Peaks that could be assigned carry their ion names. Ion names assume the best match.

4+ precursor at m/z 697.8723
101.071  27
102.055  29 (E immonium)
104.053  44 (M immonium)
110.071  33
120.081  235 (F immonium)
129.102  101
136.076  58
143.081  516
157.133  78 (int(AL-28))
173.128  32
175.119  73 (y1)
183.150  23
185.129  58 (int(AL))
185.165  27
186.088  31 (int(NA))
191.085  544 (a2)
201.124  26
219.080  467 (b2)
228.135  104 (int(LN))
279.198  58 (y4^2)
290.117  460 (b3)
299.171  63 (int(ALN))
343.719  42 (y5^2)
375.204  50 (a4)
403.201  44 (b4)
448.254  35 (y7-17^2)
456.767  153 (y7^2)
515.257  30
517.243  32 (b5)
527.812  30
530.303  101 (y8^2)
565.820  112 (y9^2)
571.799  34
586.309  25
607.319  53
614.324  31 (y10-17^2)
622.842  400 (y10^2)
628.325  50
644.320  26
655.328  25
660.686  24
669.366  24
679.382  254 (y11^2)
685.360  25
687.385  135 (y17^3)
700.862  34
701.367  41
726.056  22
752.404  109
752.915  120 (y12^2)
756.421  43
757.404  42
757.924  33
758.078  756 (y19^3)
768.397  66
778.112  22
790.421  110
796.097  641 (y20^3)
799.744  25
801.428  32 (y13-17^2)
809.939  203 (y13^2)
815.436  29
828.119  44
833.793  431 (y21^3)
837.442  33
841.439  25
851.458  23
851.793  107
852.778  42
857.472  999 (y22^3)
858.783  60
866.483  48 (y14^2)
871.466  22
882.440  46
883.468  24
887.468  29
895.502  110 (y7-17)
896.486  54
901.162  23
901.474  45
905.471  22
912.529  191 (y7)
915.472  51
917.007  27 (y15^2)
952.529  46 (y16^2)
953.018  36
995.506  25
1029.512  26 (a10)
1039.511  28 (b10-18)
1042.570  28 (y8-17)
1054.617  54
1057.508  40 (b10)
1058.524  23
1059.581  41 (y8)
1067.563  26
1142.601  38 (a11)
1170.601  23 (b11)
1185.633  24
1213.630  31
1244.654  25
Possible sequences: {"SMALNPDRATLNFLNAFPEEIRLR": "very strong, 99%"}
Modifications: none
Calculated monoisotopic mass: 2787.4490 Da
Precursor error: +4.0 ppm
Matched intensity: 74%
Bonds covered: 18 of 23
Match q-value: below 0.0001
Source protein: Non-specific serine/threonine protein kinase (Amuc_1769, B2UMN1)
Residues: 2-25
Taxon: Akkermansia muciniphila
Residues the ladder does not order: S1-M2, P6-D7, P18-E19, I21-L23

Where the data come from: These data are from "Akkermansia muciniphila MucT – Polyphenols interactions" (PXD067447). Source species: Akkermansia muciniphila ATCC BAA-835. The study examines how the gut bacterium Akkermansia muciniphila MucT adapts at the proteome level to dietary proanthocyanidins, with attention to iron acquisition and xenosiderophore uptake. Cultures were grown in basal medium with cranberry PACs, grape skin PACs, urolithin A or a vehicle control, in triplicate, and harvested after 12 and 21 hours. Sample conditions: strain: MucT (ATCC BAA-835); material: cells; medium: basal medium; treatment: vehicle control; time: 12 h. The proteins were cleaved with trypsin. Tandem mass spectra were obtained on Orbitrap Exploris 480 by means of HCD fragmentation.